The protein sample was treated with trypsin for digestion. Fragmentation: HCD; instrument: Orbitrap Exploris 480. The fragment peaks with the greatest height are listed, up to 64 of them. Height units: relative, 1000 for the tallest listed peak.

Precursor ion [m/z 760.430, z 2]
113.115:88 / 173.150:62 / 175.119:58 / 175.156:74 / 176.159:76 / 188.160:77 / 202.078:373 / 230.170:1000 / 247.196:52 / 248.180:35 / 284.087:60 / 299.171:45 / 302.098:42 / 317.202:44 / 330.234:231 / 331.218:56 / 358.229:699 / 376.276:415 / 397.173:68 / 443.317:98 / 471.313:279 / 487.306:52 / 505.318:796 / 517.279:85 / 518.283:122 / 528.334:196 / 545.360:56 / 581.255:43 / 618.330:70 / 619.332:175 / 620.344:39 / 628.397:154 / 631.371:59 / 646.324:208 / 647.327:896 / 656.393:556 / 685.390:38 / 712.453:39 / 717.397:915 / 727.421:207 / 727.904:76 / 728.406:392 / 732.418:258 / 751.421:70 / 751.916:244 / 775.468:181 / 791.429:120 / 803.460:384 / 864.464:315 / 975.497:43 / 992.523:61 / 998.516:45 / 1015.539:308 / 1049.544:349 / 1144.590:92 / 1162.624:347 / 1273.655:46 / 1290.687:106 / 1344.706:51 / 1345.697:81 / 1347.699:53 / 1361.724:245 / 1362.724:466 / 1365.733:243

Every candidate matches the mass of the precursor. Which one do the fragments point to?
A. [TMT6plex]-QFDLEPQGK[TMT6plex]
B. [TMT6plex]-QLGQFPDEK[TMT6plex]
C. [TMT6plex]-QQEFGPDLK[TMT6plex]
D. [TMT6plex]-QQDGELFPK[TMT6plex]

B.

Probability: 0.99
Marked peaks:
y1: 376.276
y2: 505.318
y3: 620.344
y4: 717.397
y5: 864.464
y6: 992.523
y7: 1049.544
y8: 1162.624
b1: 358.229
b2: 471.313
b3: 528.334
b4: 656.393
b5: 803.460
b7: 1015.539
b8: 1144.590
y2-H2O: 487.306
y6-NH3: 975.497
b7-NH3: 998.516
a1: 330.234
a2: 443.317
a4: 628.397
a5: 775.468
prec-H2O++: 751.421
prec-NH3++: 751.916
int(LGQ): 299.171
tag ion: 230.170